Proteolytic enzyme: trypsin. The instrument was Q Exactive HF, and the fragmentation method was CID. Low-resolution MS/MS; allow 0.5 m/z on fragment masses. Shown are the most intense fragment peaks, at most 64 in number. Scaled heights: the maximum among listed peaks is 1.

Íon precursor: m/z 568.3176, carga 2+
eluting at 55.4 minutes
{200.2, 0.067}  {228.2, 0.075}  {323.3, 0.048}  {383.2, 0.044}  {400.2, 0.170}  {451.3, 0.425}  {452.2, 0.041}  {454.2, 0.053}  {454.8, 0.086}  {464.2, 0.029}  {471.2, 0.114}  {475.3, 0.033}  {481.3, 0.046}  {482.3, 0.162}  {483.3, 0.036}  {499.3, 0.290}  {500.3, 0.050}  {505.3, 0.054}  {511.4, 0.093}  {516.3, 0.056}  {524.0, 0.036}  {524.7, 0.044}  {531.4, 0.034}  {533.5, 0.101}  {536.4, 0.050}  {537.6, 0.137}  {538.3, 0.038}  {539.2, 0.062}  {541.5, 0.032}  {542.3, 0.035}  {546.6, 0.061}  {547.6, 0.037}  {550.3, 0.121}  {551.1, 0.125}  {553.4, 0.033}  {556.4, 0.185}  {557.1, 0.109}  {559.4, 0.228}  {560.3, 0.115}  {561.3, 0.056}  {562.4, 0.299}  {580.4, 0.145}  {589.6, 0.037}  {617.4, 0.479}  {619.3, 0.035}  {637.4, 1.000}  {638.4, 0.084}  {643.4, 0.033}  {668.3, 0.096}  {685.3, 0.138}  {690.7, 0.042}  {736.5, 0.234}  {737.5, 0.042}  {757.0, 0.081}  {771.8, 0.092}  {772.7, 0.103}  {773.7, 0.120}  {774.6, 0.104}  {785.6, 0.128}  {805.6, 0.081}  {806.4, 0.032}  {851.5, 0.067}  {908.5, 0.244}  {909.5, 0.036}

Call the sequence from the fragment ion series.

Taking the precursor at m/z 568.3176 with its charge of 2+, we get a neutral mass of 1134.621 Da.

Start at 19.018 (water plus a proton) and follow the y series from the C-terminus:
y1 451.3: +432.3 = K(+304.21)
y2 580.4: +129.1 = E
y3 637.4: +57.0 = G
y4 736.5: +99.1 = V
y5 851.5: +115.0 = D
y6 908.5: +57.0 = G
MH+ minus the last y ion: 227.1 = possibly A + R, or L/I + N, or Q + V (order not shown)

b ladder from the N-terminus, baseline proton = 1.007:
b2 228.2: +227.2 = possibly A + R, or L/I + N, or Q + V (order not shown)
b4 400.2: +172.0 = possibly A + T, or D + G (order not shown)
b5 499.3: +99.1 = V
b6 556.4: +57.1 = G
b7 685.3: +128.9 = E
From the last b ion up to MH+ less water: 432.3 = K(+304.21)

Together the steps give [227.2]GDVGEK[+304.2071], with each open stretch written as its mass.

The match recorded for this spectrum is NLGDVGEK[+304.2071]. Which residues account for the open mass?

The gap of 227.2 is NL, calculated 227.127.
Its calculated mass is 1134.621 Da, and the precursor gives 1134.621.

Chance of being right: 0.99
Explained peaks:
m/z 200.2: a_2
m/z 228.2: b_2
m/z 383.2: b_4-NH3
m/z 400.2: b_4
m/z 451.3: y_1
m/z 452.2: y_1 13C
m/z 454.8: y_6^2
m/z 471.2: a_5
m/z 481.3: b_5-H2O
m/z 482.3: b_5-NH3
m/z 483.3: b_5-NH3 13C
m/z 499.3: b_5
m/z 500.3: b_5 13C
m/z 511.4: y_7^2
m/z 539.2: b_6-NH3
m/z 556.4: b_6
m/z 559.4: parent-H2O^2
m/z 562.4: y_2-H2O
m/z 580.4: y_2
m/z 619.3: y_3-H2O
m/z 637.4: y_3
m/z 638.4: y_3 13C
m/z 668.3: b_7-NH3
m/z 685.3: b_7
m/z 736.5: y_4
m/z 737.5: y_4 13C
m/z 851.5: y_5
m/z 908.5: y_6
m/z 909.5: y_6 13C